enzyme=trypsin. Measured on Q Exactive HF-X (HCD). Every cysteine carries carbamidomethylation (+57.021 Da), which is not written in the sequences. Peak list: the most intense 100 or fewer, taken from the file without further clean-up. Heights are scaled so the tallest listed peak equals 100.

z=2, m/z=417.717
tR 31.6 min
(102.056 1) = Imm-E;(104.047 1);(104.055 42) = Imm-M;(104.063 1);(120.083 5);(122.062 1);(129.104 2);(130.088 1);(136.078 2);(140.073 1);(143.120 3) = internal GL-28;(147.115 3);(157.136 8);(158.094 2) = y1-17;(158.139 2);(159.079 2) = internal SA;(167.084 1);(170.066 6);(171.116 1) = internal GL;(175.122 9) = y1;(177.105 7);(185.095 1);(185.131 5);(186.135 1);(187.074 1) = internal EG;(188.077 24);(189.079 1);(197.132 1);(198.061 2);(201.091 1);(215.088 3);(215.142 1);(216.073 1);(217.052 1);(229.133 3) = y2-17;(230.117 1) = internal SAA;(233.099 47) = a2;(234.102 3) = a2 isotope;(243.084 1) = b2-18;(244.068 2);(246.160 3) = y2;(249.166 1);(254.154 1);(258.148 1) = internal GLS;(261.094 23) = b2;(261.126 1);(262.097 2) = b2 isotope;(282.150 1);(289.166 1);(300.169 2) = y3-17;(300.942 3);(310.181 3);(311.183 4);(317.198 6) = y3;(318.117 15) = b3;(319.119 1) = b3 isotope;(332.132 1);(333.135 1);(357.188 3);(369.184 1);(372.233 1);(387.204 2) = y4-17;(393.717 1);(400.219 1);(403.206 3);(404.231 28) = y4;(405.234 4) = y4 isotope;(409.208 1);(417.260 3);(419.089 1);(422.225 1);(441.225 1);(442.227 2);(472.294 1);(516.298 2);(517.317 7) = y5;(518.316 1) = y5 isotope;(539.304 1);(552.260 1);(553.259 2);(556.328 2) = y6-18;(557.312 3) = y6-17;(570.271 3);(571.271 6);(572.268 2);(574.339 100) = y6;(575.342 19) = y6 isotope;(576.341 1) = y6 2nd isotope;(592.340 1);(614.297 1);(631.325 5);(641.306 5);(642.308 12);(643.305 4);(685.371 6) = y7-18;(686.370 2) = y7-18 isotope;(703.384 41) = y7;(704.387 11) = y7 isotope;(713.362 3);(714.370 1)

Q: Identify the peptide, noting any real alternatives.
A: MEGLSAAR
ID confidence: 0.99
Also possible: none close